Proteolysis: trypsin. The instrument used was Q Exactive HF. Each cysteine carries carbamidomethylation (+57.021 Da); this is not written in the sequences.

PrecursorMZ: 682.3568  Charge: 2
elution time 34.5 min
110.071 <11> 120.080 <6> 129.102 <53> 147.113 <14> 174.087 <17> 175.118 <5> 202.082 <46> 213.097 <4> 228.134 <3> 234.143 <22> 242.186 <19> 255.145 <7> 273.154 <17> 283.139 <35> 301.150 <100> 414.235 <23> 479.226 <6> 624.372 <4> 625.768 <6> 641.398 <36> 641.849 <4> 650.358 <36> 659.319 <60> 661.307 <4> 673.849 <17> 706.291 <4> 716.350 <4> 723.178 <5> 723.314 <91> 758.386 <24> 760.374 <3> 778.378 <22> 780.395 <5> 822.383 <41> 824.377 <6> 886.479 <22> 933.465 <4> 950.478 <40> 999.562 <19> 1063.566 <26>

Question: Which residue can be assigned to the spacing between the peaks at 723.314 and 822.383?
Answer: Gap 99.069: valine (V), residue mass 99.068.

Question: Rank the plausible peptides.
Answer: NSVIKVPM[Oxidation]MNSK - 90% / NSVIKVPMM[Oxidation]NSK - 10%

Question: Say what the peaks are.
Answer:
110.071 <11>[unassigned] 120.080 <6>[unassigned] 129.102 <53>[y1-H2O] 147.113 <14>[y1] 174.087 <17>[a2] 175.118 <5>[unassigned] 202.082 <46>[b2] 213.097 <4>[unassigned] 228.134 <3>[unassigned] 234.143 <22>[y2] 242.186 <19>[int. IK] 255.145 <7>[unassigned] 273.154 <17>[a3] 283.139 <35>[b3-H2O] 301.150 <100>[b3] 414.235 <23>[b4] 479.226 <6>[y4] 624.372 <4>[b6-NH3] 625.768 <6>[unassigned] 641.398 <36>[b6] 641.849 <4>[unassigned] 650.358 <36>[p-CH4SO^2] 659.319 <60>[y6-CH4SO] 661.307 <4>[unassigned] 673.849 <17>[p-NH3^2] 706.291 <4>[y6-NH3] 716.350 <4>[unassigned] 723.178 <5>[unassigned] 723.314 <91>[y6] 758.386 <24>[y7-CH4SO] 760.374 <3>[unassigned] 778.378 <22>[unassigned] 780.395 <5>[unassigned] 822.383 <41>[y7] 824.377 <6>[unassigned] 886.479 <22>[y8-CH4SO] 933.465 <4>[unassigned] 950.478 <40>[y8] 999.562 <19>[y9-CH4SO] 1063.566 <26>[y9]

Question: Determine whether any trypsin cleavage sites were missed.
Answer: Yes, 1; the enzyme did not cut after K5.

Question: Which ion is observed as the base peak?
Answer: The ion b3 accounts for m/z 301.150: the first 3 residues (NSV), charge 1+.

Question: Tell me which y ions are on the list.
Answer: y1, y2, y4, y6, y7, y8 and y9.

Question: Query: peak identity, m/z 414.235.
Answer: m/z: 414.235 | Ion: b4 | Description: the first 4 residues (NSVI), charge 1+